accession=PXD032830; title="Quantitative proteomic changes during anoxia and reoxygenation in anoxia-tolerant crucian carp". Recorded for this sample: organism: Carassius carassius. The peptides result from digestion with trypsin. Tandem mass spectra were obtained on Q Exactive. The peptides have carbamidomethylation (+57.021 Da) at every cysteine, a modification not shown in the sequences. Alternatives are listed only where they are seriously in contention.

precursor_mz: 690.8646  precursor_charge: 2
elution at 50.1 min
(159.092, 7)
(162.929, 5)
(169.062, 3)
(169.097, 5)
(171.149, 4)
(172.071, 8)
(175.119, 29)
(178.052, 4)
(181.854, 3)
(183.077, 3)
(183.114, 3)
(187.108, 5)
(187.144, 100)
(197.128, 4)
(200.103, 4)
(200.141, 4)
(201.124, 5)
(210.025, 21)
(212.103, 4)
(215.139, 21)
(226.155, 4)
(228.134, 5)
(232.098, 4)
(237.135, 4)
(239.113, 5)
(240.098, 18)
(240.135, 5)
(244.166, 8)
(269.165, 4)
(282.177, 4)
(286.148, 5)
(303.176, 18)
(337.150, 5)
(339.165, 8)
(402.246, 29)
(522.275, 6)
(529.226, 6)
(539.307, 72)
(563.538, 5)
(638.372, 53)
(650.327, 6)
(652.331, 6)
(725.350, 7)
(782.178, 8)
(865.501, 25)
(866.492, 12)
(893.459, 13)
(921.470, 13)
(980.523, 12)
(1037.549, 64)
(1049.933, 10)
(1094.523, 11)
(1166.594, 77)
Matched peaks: 175.119 (y1), 303.176 (y2), 402.246 (y3), 539.307 (y4), 638.372 (y5), 865.501 (y7), 980.523 (y8), 1037.549 (y9), 1166.594 (y10), 215.139 (b2), 286.148 (y2-NH3), 522.275 (y4-NH3), 197.128 (b2-H2O), 725.350 (b7-H2O), 187.144 (a2), 200.141 (NL-CO internal), 228.134 (NL internal), 237.135 (VH internal)
Potential peptides:
1) TLEGDNLVHVQR | 99%
Calculated monoisotopic mass: 1379.7157 Da
Matched intensity: 69%
Cleavages seen: 9 of 11
Peptide ends: one end was not made by the enzyme
Order not fixed by the main ion series: T1-L2, N6-L7